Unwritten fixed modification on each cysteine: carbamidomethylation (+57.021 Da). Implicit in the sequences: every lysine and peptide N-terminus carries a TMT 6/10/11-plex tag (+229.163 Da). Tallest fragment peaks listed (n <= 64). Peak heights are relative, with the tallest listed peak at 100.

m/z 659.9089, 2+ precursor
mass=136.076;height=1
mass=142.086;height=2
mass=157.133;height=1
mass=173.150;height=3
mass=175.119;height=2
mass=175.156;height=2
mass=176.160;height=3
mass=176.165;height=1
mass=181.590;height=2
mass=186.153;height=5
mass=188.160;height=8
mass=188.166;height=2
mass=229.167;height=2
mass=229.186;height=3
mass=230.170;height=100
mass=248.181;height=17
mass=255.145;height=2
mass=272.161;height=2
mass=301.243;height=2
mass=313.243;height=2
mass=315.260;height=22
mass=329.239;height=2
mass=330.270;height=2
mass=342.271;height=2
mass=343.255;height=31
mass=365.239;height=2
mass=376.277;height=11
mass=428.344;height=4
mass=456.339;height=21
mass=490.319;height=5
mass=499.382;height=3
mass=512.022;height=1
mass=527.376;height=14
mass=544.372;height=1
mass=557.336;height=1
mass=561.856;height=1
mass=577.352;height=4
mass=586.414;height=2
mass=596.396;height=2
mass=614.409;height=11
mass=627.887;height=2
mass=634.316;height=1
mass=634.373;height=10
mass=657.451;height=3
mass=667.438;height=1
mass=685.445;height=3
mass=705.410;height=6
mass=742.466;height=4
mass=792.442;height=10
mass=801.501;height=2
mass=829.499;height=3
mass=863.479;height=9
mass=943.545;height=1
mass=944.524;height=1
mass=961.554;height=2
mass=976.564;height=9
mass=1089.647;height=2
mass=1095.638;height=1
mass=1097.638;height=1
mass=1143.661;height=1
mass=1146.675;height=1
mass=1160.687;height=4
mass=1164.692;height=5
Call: LLASAGSNK, 0.99
PTMs: only the fixed ones
Chemical formula: C52[13C]8H105N13[15N]2O17
Precursor error: +0.8 ppm
Backbone bonds with an ion: 8 of 8
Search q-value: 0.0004
Matched peaks: [(230.170, "cleaved tag"), (272.161, "internal LAS"), (315.260, "a1"), (343.255, "b1"), (376.277, "y1"), (428.344, "a2"), (456.339, "b2"), (490.319, "y2"), (499.382, "a3"), (527.376, "b3"), (577.352, "y3"), (586.414, "a4"), (596.396, "b4-H2O"), (614.409, "b4"), (634.373, "y4"), (657.451, "a5"), (667.438, "b5-H2O"), (685.445, "b5"), (705.410, "y5"), (742.466, "b6"), (792.442, "y6"), (801.501, "a7"), (829.499, "b7"), (863.479, "y7"), (943.545, "b8"), (976.564, "y8")]

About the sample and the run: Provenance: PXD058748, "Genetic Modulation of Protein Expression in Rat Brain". Biological source: Rattus norvegicus. Conditions of this sample: material: whole brain. Protease: trypsin. Fragment spectra were generated by HCD and measured on Orbitrap Fusion.